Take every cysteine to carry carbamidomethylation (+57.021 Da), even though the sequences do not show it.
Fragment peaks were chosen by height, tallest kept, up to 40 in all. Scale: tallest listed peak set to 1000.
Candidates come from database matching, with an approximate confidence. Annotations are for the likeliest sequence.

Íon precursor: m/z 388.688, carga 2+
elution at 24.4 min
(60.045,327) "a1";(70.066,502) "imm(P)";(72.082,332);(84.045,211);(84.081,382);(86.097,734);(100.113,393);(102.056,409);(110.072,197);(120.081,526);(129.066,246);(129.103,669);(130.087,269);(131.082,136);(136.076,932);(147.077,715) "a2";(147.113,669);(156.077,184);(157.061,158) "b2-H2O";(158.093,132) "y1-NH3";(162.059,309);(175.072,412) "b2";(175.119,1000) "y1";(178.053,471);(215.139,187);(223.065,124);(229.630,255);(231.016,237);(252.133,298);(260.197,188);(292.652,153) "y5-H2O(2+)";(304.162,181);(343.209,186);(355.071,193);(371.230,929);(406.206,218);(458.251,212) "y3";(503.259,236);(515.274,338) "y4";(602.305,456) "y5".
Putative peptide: SSSGPWR
Probability: 0.99
Matched intensity: 30%; Protein match: Uncharacterized protein (Esi_0045_0043, D7G1G9); Location: 59-65; Taxon: Ectocarpus siliculosus

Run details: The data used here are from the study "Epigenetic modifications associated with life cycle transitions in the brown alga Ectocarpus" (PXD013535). Sample organism: Ectocarpus siliculosus. Experimental condition: strain: Ec32; material: histones from isolated nuclei; extract: acid-extracted histones, SDS-PAGE gel band, protease digest. Protease: trypsin. The measurements used Q Exactive HF-X as the mass spectrometer and HCD for fragmentation.